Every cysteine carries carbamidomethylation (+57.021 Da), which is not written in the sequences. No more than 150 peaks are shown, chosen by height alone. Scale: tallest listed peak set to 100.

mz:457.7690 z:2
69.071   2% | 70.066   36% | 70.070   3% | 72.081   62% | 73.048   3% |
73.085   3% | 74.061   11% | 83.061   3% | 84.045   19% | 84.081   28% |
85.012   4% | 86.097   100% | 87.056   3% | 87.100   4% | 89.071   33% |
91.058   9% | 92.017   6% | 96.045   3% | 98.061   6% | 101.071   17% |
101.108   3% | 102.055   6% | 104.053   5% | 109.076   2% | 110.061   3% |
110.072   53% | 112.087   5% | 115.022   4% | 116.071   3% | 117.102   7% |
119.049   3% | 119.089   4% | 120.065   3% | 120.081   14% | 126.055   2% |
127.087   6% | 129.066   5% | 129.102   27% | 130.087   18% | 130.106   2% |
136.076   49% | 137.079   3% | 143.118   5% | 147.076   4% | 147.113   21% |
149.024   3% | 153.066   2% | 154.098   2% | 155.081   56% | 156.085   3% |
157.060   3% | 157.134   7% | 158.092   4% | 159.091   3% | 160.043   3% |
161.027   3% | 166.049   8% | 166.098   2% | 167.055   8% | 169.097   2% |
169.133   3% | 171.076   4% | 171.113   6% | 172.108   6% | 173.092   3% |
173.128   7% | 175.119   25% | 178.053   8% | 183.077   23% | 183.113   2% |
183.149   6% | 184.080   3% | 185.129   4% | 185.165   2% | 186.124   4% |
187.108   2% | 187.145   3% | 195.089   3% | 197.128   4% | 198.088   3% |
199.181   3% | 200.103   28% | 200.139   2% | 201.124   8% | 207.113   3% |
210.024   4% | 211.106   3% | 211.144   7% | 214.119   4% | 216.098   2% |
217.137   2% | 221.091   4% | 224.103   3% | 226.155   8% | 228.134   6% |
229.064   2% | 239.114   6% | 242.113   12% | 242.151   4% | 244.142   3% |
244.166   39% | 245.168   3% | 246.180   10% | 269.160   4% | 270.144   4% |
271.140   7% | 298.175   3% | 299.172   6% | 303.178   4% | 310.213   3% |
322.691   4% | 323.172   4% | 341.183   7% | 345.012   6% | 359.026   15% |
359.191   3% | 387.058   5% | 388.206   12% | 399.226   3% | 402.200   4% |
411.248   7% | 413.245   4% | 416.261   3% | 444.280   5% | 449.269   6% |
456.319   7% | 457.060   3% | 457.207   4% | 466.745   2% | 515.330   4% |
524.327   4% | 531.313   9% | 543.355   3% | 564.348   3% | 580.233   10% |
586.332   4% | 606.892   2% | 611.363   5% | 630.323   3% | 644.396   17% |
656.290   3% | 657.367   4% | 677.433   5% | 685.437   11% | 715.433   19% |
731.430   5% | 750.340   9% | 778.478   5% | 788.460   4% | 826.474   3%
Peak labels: 147.113 y1 +K, 244.166 y2 +P, 444.280 y4 +SL, 531.313 y5 +S, 644.396 y6 +L, 715.433 y7 +A, 200.103 b2 +AQ, 271.140 b3 +A, 129.102 y1-H2O, 130.087 y1-NH3, 226.155 y2-H2O, 826.474 y8-NH3, 413.245 y8-H2O++, 183.077 b2-NH3, 172.108 a2, 298.175 internal-SLP, 359.191 internal-ALSS, 70.066 immonium P, 84.045 immonium Q-NH3, 84.081 immonium K-NH3, 86.097 immonium L/I, 101.071 immonium Q, 101.108 immonium K, 87.100 immonium L/I isotope, 130.106 y1-H2O isotope, 184.080 b2-NH3 isotope, 245.168 y2 isotope
Rank 1: AQALSSLPK - 99%
Mods: none
Calculated mass: 913.5233 Da
Precursor mass error: +0.2 ppm
Species: Mus musculus
Neutral mass: 913.523 Da

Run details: Sample from Mus musculus. Sample details: material: testis; genotype: wild type; extract: PDCD5 immunoprecipitate. The enzyme used for digestion was trypsin. The experiment used Q Exactive Plus as its mass spectrometer. Where isotope peaks gave a fragment's charge, it was converted to its singly charged m/z.